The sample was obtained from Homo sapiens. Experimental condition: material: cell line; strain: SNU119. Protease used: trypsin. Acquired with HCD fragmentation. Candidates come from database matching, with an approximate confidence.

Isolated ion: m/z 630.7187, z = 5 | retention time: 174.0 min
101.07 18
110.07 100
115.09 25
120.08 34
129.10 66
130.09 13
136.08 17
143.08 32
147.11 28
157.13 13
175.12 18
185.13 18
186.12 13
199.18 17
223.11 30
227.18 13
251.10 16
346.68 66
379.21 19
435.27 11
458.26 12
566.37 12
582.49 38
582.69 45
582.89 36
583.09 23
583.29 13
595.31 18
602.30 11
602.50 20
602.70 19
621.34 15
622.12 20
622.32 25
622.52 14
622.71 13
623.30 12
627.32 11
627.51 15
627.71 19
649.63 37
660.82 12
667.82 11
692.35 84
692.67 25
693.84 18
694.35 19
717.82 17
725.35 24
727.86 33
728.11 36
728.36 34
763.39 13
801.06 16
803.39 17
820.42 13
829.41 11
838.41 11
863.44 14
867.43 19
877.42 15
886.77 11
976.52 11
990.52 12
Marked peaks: 175.12 (y1), 435.27 (y3), 595.31 (y4), 692.35 (y5), 346.68 (y5²⁺), 829.41 (y6), 667.82 (y10²⁺), 649.63 (y15³⁺), 725.35 (y17³⁺), 801.06 (y20³⁺), 886.77 (y22³⁺), 582.49 (y24⁵⁺), 602.30 (y25⁵⁺), 143.08 (b1), 379.21 (b3), 621.34 (b5), 863.44 (b8), 976.52 (b9), 115.09 (a1), 627.32 (prec-NH3⁵⁺), 101.07 (Q immonium), 110.07 (H immonium), 120.08 (F immonium), 582.69 (y24⁵⁺ iso1), 582.89 (y24⁵⁺ iso2), 583.09 (y24⁵⁺ iso3), 602.50 (y25⁵⁺ iso1), 602.70 (y25⁵⁺ iso2), 627.51 (prec-NH3⁵⁺ iso1), 627.71 (prec-NH3⁵⁺ iso2)
Best match: (+43.01)-VVHIEQGGLVKPERDDTEFQHPC(+57.02)FLR
Match confidence: 99%
Alternative assignments: -
Share of listed intensity explained: 55%; From protein: Heat shock factor protein 1 (HSF1, Q00613); Residues: 81-106; Taxon: Homo sapiens; Residues the ladder does not order: V10-K11, P12-D16, T17-Q20, F24-L25